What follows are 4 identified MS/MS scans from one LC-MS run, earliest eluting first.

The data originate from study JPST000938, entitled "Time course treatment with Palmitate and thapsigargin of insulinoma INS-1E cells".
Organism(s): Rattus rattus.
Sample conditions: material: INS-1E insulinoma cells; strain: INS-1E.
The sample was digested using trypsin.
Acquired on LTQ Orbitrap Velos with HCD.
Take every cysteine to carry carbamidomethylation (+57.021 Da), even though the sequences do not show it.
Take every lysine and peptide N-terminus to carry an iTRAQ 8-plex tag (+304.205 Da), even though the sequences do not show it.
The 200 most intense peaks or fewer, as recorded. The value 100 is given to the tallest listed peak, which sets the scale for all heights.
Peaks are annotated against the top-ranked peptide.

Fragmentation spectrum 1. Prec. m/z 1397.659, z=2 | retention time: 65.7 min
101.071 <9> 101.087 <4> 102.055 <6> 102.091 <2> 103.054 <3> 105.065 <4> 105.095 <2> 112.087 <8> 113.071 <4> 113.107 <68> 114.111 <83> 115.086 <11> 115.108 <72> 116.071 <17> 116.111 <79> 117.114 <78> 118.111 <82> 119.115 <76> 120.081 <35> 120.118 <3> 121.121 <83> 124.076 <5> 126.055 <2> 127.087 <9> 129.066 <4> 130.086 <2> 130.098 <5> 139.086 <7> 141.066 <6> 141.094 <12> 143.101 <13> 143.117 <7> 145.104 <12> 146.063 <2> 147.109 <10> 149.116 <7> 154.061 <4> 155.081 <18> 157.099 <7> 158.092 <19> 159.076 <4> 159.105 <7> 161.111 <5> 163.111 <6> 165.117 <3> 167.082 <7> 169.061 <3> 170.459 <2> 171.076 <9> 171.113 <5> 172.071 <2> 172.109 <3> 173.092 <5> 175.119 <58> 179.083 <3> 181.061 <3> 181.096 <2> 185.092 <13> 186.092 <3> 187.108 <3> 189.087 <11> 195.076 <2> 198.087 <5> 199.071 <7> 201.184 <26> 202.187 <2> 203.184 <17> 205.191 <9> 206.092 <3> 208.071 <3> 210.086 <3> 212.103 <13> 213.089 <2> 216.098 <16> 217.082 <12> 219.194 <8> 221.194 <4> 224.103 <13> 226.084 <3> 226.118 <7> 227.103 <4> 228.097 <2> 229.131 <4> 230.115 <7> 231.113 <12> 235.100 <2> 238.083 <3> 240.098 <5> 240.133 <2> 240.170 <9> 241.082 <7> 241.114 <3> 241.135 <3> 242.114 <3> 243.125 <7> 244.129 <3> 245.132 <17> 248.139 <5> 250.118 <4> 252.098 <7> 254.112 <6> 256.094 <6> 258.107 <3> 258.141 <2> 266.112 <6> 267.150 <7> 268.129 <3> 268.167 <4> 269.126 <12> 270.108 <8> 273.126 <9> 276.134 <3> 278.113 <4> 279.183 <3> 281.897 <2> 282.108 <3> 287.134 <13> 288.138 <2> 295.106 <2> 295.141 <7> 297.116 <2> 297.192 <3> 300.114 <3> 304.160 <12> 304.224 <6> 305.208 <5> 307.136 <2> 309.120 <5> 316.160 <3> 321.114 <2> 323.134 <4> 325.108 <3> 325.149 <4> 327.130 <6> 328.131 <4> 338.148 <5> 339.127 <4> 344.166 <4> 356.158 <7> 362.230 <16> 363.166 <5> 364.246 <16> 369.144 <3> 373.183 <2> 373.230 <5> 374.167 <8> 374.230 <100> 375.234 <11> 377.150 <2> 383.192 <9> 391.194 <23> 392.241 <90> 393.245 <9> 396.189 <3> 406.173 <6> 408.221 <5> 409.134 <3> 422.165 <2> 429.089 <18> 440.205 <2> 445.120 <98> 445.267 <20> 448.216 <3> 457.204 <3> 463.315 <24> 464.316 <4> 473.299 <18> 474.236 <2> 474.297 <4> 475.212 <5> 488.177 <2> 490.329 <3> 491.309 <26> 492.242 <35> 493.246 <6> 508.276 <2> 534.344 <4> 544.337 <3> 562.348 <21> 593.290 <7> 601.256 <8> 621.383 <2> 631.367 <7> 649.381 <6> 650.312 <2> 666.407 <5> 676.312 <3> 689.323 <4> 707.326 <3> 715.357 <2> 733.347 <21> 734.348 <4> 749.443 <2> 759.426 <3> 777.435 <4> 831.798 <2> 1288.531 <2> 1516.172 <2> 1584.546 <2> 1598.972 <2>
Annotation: 101.071 immonium Q | 102.055 immonium E | 112.087 immonium R-NH3 | 113.107 reporter ion | 114.111 reporter ion | 115.108 reporter ion | 116.111 reporter ion | 117.114 reporter ion | 118.111 reporter ion | 119.115 reporter ion | 120.118 reporter ion | 121.121 reporter ion | 158.092 y1-NH3 | 175.119 y1 | 212.103 internal-GPG | 240.133 internal-VAS-H2O | 258.141 internal-VAS | 268.167 internal-PGI | 287.134 y2-NH3 | 288.138 y2-NH3 isotope | 304.160 y2 | 305.208 cleaved tag | 363.166 internal-SQF | 364.246 a1 | 373.183 y3-H2O | 374.167 y3-NH3 | 383.192 internal-PGID | 391.194 y3 | 392.241 b1 | 393.245 b1 isotope | 396.189 internal-FFT | 463.315 a2 | 464.316 a2 isotope | 473.299 b2-H2O | 474.236 y4-H2O | 474.297 b2-H2O isotope | 475.212 y4-NH3 | 491.309 b2 | 492.242 y4 | 493.246 y4 isotope | 534.344 a3 | 544.337 b3-H2O | 562.348 b3 | 593.290 y5 | 621.383 a4 | 631.367 b4-H2O | 649.381 b4 | 733.347 y7-CH4SO | 734.348 y7-CH4SO isotope | 749.443 a5 | 759.426 b5-H2O | 777.435 b5
Possible peptides:
1) SVASQFFTQEEGPGIDGM[+15.9949]TTSER, fairly confident, 90%

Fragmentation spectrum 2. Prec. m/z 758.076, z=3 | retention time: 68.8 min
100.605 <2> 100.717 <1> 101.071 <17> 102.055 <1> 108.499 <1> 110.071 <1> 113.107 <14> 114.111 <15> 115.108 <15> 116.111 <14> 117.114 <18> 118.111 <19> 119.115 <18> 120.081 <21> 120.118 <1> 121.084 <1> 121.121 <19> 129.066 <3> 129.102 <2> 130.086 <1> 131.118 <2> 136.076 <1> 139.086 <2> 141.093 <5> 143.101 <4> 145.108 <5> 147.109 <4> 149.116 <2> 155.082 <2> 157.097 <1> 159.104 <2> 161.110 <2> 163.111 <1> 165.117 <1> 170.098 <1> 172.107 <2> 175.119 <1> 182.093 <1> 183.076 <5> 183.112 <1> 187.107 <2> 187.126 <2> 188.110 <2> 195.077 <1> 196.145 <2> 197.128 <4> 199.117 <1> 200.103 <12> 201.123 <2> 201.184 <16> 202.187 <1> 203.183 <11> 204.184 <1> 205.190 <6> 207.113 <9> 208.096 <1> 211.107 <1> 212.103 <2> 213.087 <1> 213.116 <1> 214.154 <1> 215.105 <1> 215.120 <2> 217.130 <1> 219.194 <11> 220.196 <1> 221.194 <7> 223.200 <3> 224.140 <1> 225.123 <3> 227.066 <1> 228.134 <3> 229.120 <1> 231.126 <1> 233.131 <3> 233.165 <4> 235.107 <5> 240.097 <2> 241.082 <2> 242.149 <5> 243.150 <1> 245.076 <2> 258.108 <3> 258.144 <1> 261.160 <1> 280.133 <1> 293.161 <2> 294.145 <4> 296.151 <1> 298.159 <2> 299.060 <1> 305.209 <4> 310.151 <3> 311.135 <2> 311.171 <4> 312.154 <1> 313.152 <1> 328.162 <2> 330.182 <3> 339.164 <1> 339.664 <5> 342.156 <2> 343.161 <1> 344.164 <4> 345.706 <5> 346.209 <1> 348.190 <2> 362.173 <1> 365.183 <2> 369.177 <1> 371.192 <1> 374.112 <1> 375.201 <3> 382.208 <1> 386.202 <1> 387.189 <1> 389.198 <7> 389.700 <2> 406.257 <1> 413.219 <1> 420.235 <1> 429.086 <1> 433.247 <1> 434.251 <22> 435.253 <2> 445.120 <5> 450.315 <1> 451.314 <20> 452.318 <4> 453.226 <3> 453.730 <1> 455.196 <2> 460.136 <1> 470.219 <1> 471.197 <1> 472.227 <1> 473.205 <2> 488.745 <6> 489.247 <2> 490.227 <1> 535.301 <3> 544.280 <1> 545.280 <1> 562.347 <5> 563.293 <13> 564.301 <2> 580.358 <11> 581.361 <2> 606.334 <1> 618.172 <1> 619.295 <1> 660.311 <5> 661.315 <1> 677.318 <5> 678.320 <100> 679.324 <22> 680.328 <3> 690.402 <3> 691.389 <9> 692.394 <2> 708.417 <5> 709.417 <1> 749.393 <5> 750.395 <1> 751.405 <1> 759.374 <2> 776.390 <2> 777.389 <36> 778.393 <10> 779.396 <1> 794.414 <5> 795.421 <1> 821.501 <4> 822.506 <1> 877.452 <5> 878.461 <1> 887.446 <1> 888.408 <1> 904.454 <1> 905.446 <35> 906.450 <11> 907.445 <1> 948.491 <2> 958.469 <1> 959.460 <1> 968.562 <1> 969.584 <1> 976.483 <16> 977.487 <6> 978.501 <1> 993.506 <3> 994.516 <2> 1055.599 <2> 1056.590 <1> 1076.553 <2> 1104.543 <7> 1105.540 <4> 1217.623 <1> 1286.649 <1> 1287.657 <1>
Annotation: 101.071 immonium Q | 102.055 immonium E | 113.107 reporter ion | 114.111 reporter ion | 115.108 reporter ion | 116.111 reporter ion | 117.114 reporter ion | 118.111 reporter ion | 119.115 reporter ion | 120.118 reporter ion | 121.121 reporter ion | 172.107 internal-QA-CO | 183.112 internal-IS-H2O | 187.107 internal-DV-CO | 200.103 internal-QA | 201.123 internal-IS | 207.113 internal-SF-CO | 214.154 internal-QI-CO | 215.105 internal-DV | 227.066 internal-ED-H2O | 228.134 internal-VQ | 233.165 internal-FL-CO | 235.107 internal-SF | 240.097 internal-QE-H2O | 242.149 internal-QI | 243.150 internal-QI isotope | 245.076 internal-ED | 258.108 internal-QE | 261.160 internal-FL | 305.209 cleaved tag | 328.162 internal-QAQ | 330.182 internal-ISF-H2O | 343.161 internal-DVQ | 345.706 y3-H2O^2 | 346.209 y3-H2O^2 isotope | 348.190 internal-ISF | 371.192 internal-LQE | 406.257 a1 | 434.251 b1 | 435.253 b1 isotope | 451.314 y1 | 452.318 y1 isotope | 535.301 a2 | 545.280 b2-H2O | 562.347 y2-H2O | 563.293 b2 | 564.301 b2 isotope | 580.358 y2 | 581.361 y2 isotope | 660.311 b3-H2O | 661.315 b3-H2O isotope | 678.320 b3 | 679.324 b3 isotope | 680.328 b3 2nd isotope | 690.402 y3-H2O | 691.389 y3-NH3 | 692.394 y3-NH3 isotope | 708.417 y3 | 709.417 y3 isotope | 749.393 a4 | 750.395 a4 isotope | 751.405 a4 2nd isotope | 777.389 b4 | 778.393 b4 isotope | 779.396 b4 2nd isotope | 821.501 y4 | 822.506 y4 isotope | 877.452 a5 | 878.461 a5 isotope | 887.446 b5-H2O | 905.446 b5 | 906.450 b5 isotope | 907.445 b5 2nd isotope | 948.491 a6 | 958.469 b6-H2O | 959.460 b6-NH3 | 968.562 y5 | 976.483 b6 | 977.487 b6 isotope | 978.501 b6 2nd isotope | 1055.599 y6 | 1056.590 y6 isotope | 1076.553 a7 | 1104.543 b7 | 1105.540 b7 isotope | 1217.623 b8 | 1286.649 b9-H2O | 1287.657 b9-H2O isotope
Possible peptides:
1) EEDVQAQISFLQEK, confident, 99%

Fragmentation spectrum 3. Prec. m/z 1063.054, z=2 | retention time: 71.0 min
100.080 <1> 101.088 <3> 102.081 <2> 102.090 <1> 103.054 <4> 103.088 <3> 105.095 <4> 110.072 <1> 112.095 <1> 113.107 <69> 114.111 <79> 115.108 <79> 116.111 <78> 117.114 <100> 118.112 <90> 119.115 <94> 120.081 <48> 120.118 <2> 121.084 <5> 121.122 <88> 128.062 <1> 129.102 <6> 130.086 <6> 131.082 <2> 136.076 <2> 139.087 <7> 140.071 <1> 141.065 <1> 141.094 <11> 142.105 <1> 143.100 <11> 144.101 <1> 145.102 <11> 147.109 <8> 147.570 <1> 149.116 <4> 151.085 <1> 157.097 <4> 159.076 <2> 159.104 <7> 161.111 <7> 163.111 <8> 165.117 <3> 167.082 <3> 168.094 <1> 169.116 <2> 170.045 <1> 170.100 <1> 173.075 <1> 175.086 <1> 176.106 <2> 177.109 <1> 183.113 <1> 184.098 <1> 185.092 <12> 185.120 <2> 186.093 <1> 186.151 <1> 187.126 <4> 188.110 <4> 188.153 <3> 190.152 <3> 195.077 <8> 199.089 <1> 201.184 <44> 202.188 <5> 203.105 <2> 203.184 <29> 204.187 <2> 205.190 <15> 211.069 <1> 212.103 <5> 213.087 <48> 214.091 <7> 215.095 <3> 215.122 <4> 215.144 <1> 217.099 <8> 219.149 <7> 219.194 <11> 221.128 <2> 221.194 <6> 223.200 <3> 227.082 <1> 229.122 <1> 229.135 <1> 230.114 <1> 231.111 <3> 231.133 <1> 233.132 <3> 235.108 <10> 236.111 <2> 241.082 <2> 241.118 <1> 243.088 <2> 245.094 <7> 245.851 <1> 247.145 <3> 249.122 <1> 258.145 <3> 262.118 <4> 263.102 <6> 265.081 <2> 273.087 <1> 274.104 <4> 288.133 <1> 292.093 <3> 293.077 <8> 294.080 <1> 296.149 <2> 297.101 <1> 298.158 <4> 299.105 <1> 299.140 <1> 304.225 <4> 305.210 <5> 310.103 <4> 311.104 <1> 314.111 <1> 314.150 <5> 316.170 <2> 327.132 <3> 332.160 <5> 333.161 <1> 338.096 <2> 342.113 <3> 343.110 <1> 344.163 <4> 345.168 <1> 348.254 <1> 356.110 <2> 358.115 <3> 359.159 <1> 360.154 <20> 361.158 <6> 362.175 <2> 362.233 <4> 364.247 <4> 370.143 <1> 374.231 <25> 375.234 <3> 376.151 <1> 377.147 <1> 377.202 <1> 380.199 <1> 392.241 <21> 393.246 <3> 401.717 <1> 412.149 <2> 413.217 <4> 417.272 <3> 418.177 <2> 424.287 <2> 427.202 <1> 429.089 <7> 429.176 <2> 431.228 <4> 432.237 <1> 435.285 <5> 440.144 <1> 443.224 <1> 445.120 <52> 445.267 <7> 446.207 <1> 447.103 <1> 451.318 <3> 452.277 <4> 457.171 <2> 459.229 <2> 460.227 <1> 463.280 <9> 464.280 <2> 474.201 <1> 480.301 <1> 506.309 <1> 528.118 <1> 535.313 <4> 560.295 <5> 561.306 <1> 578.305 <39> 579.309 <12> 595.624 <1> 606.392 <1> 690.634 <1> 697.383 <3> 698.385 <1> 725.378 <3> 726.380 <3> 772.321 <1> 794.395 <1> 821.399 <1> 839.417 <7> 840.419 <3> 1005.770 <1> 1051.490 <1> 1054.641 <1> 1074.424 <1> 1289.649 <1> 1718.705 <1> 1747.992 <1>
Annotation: 113.107 reporter ion | 114.111 reporter ion | 115.108 reporter ion | 116.111 reporter ion | 117.114 reporter ion | 118.112 reporter ion | 119.115 reporter ion | 120.118 reporter ion | 121.122 reporter ion | 305.210 cleaved tag | 364.247 a1 | 392.241 b1 | 393.246 b1 isotope | 435.285 a2 | 445.267 b2-H2O | 451.318 y1 | 463.280 b2 | 464.280 b2 isotope | 560.295 b3-H2O | 561.306 b3-H2O isotope | 578.305 b3 | 579.309 b3 isotope | 697.383 a4 | 698.385 a4 isotope | 725.378 b4 | 726.380 b4 isotope | 821.399 b5-H2O | 839.417 b5 | 840.419 b5 isotope | 1051.490 b7
Possible peptides:
1) SADFNPDFVFTEK, fairly confident, 90%

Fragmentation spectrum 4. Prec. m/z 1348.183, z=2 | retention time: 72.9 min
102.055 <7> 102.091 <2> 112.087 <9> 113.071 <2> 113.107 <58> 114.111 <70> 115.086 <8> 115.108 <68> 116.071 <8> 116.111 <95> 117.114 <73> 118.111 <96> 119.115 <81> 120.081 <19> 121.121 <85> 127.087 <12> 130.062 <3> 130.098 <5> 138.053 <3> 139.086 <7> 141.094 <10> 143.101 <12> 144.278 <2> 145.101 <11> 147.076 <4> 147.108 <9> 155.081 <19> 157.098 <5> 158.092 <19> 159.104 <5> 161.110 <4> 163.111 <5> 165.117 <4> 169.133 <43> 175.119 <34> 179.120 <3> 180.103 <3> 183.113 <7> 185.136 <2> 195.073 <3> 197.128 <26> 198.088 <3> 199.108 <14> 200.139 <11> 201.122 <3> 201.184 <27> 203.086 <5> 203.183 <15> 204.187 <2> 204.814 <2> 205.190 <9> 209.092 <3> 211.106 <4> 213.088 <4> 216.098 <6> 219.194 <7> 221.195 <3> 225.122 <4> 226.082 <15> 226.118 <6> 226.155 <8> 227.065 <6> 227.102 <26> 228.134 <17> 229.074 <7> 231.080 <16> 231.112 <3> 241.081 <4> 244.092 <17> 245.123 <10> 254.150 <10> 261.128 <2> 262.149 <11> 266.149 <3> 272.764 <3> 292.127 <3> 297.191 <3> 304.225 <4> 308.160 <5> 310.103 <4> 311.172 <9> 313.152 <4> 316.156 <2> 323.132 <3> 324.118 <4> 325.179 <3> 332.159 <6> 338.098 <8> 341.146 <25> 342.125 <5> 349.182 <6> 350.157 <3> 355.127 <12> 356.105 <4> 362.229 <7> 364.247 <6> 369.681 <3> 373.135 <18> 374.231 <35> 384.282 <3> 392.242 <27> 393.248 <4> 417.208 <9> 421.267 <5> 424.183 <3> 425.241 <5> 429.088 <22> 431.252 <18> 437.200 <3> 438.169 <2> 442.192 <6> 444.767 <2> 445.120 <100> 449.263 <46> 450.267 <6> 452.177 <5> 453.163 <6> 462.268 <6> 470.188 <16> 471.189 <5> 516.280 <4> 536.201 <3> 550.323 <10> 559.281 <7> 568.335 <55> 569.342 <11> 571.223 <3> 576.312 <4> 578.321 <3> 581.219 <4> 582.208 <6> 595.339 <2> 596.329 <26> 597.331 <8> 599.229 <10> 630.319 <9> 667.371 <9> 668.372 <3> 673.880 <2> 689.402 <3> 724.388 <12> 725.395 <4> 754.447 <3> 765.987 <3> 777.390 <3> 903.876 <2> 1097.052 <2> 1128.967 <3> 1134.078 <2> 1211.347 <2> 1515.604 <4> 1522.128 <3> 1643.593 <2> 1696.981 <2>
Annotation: 102.055 immonium E | 112.087 immonium R-NH3 | 113.107 reporter ion | 114.111 reporter ion | 115.108 reporter ion | 116.111 reporter ion | 117.114 reporter ion | 118.111 reporter ion | 119.115 reporter ion | 121.121 reporter ion | 158.092 y1-NH3 | 175.119 y1 | 226.118 internal-AGP | 245.123 y2-NH3 | 254.150 internal-GPV | 262.149 y2 | 323.132 internal-PEN-H2O | 324.118 internal-DPE-H2O | 332.159 y3-NH3 | 341.146 internal-PEN | 342.125 internal-DPE | 349.182 y3 | 355.127 internal-ENE-H2O | 364.247 a1 | 373.135 internal-ENE | 392.242 b1 | 393.248 b1 isotope | 421.267 a2 | 425.241 internal-PVID | 431.252 b2-H2O | 449.263 b2 | 450.267 b2 isotope | 462.268 y4 | 470.188 internal-PENE | 471.189 internal-PENE isotope | 559.281 y5-NH3 | 568.335 a3 | 569.342 a3 isotope | 576.312 y5 | 578.321 b3-H2O | 596.329 b3 | 597.331 b3 isotope | 599.229 internal-PENEE | 667.371 b4 | 668.372 b4 isotope | 689.402 y6 | 724.388 b5 | 725.395 b5 isotope
Possible peptides:
1) SGFAGPVIDPENEELM[+15.9949]LNISSR, confident, 99%